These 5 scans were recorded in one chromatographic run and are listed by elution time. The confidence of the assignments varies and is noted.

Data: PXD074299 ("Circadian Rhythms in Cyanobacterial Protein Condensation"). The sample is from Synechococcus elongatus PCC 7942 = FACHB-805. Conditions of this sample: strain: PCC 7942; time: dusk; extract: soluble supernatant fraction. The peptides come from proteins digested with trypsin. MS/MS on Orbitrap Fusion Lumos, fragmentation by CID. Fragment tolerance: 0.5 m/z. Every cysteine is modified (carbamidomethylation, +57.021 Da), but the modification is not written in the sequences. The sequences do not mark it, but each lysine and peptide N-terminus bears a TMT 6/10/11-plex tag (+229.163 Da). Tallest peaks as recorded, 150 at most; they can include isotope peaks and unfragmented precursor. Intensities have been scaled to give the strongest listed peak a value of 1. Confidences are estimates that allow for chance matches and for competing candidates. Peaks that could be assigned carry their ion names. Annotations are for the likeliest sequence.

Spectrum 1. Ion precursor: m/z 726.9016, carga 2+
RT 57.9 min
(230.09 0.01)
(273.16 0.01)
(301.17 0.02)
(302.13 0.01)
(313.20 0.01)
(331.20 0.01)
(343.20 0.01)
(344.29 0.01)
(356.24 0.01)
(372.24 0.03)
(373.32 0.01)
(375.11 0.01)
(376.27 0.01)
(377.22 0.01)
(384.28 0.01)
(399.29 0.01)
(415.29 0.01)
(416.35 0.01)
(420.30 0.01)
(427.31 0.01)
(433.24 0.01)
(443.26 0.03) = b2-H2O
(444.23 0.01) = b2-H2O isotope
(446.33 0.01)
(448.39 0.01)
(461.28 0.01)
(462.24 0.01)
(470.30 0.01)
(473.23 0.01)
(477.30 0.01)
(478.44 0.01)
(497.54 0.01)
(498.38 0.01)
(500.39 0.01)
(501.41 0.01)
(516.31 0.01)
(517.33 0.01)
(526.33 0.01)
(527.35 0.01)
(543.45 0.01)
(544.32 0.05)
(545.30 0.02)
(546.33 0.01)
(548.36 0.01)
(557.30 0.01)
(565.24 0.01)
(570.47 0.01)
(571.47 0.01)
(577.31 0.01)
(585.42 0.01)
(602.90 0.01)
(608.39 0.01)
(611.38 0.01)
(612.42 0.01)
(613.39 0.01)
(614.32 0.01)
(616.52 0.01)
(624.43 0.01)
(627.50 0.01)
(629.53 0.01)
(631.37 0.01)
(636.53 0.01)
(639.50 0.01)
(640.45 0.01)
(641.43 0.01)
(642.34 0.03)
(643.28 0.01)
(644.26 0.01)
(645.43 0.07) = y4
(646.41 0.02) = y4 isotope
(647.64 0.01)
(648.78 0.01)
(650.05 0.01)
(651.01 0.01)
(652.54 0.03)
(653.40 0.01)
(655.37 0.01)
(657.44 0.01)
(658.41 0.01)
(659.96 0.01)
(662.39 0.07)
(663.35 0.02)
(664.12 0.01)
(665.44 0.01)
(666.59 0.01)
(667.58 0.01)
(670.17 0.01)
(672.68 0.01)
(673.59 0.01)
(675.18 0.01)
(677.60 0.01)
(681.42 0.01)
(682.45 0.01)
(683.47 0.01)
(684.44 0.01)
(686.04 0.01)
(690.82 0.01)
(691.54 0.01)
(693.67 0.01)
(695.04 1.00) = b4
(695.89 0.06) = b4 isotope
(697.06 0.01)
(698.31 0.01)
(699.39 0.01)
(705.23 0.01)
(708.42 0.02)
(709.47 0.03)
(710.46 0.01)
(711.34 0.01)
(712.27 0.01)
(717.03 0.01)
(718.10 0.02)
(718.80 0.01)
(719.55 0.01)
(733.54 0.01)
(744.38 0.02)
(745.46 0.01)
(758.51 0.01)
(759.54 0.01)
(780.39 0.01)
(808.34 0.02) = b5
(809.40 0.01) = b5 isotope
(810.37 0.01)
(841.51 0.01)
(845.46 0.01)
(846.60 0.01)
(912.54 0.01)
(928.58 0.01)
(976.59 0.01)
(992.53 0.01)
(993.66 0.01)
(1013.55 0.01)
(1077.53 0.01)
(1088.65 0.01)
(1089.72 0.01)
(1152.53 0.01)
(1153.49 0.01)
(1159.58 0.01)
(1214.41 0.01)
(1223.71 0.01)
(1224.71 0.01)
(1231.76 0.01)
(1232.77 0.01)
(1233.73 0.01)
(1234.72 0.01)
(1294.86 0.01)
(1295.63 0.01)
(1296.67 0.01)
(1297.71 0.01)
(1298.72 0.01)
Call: ACM(+15.99)SLPATK
Match confidence: 75%
Other contenders: something unlisted (confidence 25%)

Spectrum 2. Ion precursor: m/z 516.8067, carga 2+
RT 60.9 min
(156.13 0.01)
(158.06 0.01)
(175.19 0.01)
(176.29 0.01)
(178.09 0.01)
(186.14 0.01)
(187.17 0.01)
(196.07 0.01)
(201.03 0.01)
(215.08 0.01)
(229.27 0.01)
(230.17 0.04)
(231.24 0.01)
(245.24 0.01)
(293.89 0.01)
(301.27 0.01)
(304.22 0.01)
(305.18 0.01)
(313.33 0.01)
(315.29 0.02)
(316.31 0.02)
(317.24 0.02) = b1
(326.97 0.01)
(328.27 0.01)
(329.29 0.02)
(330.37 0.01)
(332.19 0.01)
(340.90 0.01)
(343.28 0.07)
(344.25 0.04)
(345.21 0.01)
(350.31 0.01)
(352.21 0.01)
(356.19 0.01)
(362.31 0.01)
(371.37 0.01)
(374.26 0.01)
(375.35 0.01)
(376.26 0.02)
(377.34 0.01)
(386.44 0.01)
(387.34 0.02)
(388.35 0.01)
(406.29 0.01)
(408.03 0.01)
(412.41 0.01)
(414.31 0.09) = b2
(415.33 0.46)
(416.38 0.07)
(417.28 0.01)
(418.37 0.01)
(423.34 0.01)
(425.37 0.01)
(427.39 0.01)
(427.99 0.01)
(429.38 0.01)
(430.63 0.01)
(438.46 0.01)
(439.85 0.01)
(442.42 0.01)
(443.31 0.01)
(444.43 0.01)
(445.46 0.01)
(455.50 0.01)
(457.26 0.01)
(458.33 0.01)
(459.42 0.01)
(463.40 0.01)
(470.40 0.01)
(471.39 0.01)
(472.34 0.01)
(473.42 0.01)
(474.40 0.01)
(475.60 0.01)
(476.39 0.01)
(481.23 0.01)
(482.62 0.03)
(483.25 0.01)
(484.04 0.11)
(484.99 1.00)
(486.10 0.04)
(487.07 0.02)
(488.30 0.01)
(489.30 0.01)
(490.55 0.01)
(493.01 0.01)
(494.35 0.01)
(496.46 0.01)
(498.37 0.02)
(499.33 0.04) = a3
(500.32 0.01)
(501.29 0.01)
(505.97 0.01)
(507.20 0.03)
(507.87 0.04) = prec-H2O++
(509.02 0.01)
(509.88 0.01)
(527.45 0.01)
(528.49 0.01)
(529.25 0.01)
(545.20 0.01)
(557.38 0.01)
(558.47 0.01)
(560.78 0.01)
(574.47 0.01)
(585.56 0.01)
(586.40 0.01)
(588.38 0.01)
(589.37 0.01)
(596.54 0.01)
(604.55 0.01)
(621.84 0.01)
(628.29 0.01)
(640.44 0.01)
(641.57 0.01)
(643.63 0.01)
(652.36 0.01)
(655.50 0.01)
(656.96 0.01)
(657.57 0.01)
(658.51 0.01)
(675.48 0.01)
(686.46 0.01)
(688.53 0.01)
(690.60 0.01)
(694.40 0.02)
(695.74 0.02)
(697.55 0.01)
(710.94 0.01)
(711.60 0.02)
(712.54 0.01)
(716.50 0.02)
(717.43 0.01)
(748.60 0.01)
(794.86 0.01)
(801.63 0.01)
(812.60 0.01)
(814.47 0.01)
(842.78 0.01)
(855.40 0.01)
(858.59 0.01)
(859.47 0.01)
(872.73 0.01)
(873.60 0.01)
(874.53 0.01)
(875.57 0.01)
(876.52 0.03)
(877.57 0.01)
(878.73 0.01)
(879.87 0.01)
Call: SPLLAM(+15.99)R
Match confidence: 90%
Modifications: oxidation on M6 | Matched intensity: 7% | Order not shown by the fragments: L3-R7

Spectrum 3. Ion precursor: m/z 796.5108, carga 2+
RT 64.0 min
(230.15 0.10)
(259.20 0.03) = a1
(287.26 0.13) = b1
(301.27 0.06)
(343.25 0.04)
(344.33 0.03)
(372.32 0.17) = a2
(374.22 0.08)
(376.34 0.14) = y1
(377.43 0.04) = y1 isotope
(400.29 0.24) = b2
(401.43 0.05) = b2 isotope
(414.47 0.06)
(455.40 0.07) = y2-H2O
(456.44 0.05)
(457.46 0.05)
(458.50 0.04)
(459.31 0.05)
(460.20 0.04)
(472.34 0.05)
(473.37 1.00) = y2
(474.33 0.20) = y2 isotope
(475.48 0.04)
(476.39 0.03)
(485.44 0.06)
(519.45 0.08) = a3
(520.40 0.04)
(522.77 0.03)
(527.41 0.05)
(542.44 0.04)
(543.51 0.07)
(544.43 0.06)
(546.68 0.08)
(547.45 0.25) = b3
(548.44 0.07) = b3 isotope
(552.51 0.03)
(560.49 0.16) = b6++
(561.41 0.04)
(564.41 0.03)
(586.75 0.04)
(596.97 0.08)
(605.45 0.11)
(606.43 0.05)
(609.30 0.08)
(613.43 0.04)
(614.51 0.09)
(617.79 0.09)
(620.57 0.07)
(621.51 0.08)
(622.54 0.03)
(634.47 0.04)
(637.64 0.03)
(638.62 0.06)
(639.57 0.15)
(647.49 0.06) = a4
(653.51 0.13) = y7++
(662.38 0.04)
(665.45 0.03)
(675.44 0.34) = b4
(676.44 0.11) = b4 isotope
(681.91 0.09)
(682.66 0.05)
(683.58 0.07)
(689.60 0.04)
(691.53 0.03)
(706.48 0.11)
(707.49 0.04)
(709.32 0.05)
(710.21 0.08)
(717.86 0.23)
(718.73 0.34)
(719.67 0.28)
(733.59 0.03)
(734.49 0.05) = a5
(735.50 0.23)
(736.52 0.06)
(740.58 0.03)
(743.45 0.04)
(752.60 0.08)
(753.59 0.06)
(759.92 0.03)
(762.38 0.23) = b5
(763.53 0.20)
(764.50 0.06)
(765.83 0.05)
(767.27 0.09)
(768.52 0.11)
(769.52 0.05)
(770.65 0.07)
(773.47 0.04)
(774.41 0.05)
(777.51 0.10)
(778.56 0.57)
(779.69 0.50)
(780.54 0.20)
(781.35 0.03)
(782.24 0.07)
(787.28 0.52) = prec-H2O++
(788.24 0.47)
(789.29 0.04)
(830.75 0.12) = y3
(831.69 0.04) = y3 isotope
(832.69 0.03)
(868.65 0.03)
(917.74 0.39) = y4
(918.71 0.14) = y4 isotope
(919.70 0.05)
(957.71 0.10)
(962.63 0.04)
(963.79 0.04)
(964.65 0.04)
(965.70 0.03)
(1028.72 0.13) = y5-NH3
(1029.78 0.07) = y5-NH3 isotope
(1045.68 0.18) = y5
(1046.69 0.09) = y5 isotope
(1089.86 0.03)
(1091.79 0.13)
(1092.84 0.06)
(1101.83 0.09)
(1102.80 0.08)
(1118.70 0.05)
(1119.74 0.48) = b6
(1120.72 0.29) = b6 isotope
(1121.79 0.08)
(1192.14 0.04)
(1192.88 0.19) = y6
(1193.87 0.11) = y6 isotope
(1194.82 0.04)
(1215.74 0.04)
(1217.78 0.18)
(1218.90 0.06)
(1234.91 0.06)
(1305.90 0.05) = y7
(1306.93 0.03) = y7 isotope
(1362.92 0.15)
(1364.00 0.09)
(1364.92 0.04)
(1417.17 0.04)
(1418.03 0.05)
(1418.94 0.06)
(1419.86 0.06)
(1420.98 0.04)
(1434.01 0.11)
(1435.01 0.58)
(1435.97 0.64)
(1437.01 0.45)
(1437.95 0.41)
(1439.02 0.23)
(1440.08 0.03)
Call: GLFQSKPK
Match confidence: 99%
Modifications: only the fixed ones | Matched intensity: 36% | Protein: Uncharacterized protein (Synpcc7942_0843, Q31PZ5) | Species: Synechococcus elongatus | Order not shown by the fragments: none

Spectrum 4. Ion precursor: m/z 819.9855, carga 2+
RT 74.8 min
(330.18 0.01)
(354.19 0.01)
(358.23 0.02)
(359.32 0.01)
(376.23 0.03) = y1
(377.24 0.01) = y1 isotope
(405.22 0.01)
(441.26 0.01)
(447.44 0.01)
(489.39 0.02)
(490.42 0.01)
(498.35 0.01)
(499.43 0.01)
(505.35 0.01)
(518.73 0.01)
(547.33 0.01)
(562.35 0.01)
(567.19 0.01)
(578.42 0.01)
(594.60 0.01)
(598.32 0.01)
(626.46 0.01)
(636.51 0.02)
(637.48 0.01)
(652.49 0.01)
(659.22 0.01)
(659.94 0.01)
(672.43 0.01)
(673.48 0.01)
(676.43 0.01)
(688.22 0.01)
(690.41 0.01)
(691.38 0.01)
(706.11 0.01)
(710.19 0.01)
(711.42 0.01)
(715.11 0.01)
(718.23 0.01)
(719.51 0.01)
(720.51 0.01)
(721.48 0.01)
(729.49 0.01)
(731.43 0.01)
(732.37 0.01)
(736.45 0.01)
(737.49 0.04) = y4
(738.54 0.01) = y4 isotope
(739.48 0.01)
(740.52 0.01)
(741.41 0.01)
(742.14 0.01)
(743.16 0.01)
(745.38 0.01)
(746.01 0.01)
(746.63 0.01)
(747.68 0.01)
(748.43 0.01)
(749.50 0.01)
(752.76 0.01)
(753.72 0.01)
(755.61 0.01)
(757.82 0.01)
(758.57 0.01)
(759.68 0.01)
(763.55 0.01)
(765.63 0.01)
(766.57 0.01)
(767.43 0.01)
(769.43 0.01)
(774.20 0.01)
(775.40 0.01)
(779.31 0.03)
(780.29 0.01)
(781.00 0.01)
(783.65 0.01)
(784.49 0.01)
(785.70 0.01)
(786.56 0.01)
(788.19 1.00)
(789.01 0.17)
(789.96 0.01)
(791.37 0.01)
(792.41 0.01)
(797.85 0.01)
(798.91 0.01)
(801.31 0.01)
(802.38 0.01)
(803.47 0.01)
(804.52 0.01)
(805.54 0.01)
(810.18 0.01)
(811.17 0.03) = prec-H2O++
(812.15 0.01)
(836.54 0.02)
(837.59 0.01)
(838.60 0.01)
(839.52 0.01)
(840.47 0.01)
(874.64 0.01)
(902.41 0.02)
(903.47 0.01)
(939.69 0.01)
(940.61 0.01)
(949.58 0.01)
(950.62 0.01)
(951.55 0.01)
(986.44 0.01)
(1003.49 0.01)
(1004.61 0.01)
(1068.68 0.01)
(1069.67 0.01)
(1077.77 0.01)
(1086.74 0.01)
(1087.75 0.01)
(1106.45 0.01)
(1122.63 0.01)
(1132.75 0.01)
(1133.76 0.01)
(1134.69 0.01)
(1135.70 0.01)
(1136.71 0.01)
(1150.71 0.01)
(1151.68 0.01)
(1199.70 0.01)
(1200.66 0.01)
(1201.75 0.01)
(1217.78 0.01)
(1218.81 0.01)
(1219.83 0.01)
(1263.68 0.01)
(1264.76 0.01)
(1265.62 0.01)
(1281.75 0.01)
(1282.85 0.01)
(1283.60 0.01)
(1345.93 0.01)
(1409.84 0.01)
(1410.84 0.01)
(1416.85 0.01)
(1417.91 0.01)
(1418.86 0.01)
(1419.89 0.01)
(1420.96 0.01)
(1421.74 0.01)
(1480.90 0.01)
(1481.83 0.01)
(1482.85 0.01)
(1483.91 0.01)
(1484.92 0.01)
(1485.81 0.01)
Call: QM(+15.99)GQLVTFIK
Match confidence: 90%
Modifications: oxidation on M2 | Matched intensity: 6% | Protein: Response regulator receiver domain protein (CheY-like) (Synpcc7942_1110, Q31P79) | Species: Synechococcus elongatus | Order not shown by the fragments: Q1-V6, T7-I9

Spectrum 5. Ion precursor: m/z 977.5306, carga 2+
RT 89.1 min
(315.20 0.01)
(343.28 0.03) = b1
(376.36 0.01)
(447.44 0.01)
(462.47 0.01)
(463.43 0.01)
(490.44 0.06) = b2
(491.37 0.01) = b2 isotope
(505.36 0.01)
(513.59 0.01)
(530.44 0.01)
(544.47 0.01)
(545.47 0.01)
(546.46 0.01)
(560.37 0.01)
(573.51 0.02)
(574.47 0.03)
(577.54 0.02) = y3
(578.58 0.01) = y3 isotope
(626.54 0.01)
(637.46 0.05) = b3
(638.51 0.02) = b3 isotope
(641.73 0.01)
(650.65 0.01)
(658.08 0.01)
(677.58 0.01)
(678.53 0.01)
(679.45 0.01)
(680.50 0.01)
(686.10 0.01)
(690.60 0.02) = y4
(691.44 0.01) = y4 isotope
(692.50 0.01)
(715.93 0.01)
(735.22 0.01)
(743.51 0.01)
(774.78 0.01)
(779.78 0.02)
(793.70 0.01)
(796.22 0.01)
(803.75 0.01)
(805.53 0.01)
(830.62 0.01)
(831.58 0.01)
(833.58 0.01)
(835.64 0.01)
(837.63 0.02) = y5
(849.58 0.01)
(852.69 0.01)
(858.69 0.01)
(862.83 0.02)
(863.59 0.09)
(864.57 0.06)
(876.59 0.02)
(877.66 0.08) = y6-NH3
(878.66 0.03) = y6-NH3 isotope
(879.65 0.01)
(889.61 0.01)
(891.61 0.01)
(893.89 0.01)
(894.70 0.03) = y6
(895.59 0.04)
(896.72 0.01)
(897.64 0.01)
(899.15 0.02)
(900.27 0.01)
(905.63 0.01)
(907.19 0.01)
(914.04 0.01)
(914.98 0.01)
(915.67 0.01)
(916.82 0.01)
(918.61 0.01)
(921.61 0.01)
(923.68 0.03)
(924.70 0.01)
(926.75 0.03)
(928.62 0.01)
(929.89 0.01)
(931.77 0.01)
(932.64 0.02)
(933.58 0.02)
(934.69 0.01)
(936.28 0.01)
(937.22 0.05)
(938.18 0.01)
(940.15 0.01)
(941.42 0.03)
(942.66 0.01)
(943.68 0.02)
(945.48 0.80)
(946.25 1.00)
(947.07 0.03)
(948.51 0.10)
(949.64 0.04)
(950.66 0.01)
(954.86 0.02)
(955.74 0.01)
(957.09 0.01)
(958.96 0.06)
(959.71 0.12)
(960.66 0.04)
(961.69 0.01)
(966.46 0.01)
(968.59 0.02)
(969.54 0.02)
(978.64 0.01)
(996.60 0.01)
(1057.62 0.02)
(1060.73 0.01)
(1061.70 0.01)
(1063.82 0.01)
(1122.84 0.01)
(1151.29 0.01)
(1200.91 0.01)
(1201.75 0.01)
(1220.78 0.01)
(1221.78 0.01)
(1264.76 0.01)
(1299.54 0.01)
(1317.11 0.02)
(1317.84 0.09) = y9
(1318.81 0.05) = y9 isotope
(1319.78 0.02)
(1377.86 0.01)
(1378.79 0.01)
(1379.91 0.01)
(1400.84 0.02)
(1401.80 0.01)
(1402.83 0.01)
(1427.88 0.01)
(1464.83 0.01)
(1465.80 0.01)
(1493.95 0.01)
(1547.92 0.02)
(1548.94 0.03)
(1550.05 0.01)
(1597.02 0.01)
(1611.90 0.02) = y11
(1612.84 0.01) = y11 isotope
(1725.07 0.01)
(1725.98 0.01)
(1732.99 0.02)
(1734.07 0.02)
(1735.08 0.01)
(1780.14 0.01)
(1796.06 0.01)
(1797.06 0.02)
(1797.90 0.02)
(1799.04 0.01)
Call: IFM(+15.99)PYYGFLNSK
Match confidence: 90%
Modifications: oxidation on M3 | Matched intensity: 13% | Order not shown by the fragments: P4-Y6, N10-K12